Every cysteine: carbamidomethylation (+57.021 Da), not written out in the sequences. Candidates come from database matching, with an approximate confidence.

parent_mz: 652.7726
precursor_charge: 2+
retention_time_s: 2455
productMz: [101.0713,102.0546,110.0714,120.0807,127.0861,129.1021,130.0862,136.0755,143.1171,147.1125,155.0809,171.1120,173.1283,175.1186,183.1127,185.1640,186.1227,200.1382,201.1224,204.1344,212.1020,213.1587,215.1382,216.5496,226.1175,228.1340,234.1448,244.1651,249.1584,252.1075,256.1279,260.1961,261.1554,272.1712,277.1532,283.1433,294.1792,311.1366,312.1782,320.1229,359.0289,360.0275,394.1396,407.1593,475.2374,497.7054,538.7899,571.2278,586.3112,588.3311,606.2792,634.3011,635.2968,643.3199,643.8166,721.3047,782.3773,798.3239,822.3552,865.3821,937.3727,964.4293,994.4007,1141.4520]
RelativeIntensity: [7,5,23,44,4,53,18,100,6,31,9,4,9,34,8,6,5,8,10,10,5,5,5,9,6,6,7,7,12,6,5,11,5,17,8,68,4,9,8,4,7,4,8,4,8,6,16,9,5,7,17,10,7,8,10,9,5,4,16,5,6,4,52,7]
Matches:
1. YFGDTDMYHR	99%
Elemental formula: C58H77N15O18S
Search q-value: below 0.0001
Measured neutral mass: 1303.531 Da
Fragment assignments: [(175.12, "y1"), (312.18, "y2"), (475.24, "y3"), (606.28, "y4"), (721.30, "y5"), (822.36, "y6"), (937.37, "y7"), (994.40, "y8"), (497.71, "y8^2"), (1141.45, "y9"), (311.14, "b2"), (283.14, "a2"), (320.12, "FGD internal"), (110.07, "imm H"), (120.08, "imm F"), (136.08, "imm Y")]

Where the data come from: The sample was prepared from Mus musculus. Experimental condition: strain: C57BL/6; material: jejunum enterocytes. The protease here was trypsin. Method used for fragmentation: HCD.